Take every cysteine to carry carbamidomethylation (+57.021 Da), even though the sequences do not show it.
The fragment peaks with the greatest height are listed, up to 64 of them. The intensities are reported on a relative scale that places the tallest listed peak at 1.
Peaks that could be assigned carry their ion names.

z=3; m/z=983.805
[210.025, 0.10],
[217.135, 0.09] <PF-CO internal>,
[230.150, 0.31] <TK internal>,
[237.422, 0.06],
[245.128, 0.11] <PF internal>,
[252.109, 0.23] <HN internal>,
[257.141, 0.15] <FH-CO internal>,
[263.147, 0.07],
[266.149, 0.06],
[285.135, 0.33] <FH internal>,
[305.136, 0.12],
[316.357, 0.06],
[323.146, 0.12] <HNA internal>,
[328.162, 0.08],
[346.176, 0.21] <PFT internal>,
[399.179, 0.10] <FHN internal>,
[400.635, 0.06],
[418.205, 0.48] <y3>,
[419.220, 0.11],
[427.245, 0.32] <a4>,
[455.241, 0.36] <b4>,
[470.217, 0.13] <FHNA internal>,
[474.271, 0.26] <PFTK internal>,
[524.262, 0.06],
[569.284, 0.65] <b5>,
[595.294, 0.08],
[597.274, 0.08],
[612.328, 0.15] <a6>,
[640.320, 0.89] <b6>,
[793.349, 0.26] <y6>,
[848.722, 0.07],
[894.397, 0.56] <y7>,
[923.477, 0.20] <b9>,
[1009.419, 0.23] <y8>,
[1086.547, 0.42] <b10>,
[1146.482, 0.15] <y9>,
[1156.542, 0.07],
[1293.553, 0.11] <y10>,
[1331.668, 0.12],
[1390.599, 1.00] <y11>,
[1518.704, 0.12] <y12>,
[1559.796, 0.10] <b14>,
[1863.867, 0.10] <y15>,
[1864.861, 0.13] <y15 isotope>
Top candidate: AVFHNAPSVYPFTKPFHDTPYDQDR - 99%
Chemical formula: C137H189N35O39; Intensity explained: 88%; Bond coverage: 13 of 24; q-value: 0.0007; Source protein: Uncharacterized protein (LtaPh_3637500, A0A640KV49); Protein's organism: Leishmania tarentolae; Observed mass: 2948.393 Da; Residues whose order the peaks leave open: A1-H4, P7-V9, P11-T13, P20-D22, Q23-R25

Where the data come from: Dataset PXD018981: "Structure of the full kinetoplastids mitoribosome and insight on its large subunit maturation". Organisms in this study: Leishmania tarentolae and Trypanosoma cruzi cruzi. enzyme=trypsin. These spectra were measured on Q Exactive.